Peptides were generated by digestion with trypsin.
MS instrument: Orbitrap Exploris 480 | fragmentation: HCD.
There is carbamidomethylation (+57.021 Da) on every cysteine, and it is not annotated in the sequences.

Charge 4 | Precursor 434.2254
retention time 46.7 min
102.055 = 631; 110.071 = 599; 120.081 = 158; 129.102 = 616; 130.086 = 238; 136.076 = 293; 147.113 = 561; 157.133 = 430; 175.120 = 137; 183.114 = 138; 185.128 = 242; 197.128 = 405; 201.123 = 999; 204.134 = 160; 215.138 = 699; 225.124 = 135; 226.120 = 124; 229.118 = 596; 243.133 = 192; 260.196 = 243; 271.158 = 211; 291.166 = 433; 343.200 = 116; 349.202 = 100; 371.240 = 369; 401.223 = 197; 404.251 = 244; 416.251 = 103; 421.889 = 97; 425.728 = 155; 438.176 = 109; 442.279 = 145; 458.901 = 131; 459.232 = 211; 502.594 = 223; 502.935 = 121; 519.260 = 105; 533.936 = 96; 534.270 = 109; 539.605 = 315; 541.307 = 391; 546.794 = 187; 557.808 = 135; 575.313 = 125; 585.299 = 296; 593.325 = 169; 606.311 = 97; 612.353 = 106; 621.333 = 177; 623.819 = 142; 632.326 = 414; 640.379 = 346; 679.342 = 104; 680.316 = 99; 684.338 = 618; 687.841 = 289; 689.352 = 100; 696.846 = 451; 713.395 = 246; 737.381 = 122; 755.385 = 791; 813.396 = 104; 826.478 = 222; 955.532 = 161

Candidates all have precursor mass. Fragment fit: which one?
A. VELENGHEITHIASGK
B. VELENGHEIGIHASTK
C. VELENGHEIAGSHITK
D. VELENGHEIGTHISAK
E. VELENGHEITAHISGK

VELENGHEITAHISGK, option E. Matched fragment ions of the b and y series: 15 for A, 12 for B, 12 for C, 12 for D and 17 for E.

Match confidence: high
Fragment ions: 147.113 -> y1; 204.134 -> y2; 291.166 -> y3; 404.251 -> y4; 541.307 -> y5; 271.158 -> y5^2; 612.353 -> y6; 713.395 -> y7; 826.478 -> y8; 955.532 -> y9; 546.794 -> y10^2; 575.313 -> y11^2; 632.326 -> y12^2; 421.889 -> y12^3; 696.846 -> y13^2; 502.594 -> y14^3; 229.118 -> b2; 129.102 -> y1-H2O; 130.086 -> y1-NH3; 623.819 -> y12-NH3^2; 687.841 -> y13-H2O^2; 201.123 -> a2; 197.128 -> int(IT-H2O); 215.138 -> int(IT); 225.124 -> int(EL-H2O); 243.133 -> int(EL); 438.176 -> int(ENGH); 102.055 -> E immonium; 110.071 -> H immonium